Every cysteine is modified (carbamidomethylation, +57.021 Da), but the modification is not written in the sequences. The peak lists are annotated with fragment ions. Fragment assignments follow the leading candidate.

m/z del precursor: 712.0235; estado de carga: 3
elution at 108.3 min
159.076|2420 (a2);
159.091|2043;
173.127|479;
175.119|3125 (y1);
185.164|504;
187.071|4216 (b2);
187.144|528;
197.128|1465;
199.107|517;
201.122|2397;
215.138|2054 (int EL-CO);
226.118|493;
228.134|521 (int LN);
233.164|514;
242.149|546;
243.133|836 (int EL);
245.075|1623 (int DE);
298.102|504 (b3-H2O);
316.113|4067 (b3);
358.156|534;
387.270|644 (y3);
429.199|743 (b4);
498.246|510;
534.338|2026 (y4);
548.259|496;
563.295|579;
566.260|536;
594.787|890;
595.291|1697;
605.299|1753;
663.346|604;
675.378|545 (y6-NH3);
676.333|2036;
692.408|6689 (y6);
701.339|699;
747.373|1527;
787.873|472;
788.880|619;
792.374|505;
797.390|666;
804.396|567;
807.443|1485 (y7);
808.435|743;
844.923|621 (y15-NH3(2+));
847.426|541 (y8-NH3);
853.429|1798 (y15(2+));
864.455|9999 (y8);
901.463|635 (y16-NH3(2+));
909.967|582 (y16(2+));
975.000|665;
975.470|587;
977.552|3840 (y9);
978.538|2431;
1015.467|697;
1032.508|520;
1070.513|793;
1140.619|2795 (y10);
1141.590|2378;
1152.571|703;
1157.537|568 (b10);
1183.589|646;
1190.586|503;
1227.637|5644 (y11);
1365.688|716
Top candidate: ADELLNNHSYLGDGTFLVR
Confidence in the match: 0.99
Alternatives: nothing close
Chemical formula: C94H144N26O31
Mass error: -0.2 ppm
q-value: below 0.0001
Measured neutral mass: 2133.049 Da
Order taken from the database: A1-D2, L5-H8, G14-T15, L17-V18

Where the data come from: Material from Mytilus edulis was analysed. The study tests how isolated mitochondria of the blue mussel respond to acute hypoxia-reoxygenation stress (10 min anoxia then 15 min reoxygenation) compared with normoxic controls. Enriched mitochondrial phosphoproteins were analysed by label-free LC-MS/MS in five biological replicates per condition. Sample details: material: digestive gland mitochondria; extract: phosphoprotein enrichment; treatment: normoxic control. The proteins underwent trypsin digestion. Tandem mass spectra were obtained on Q Exactive.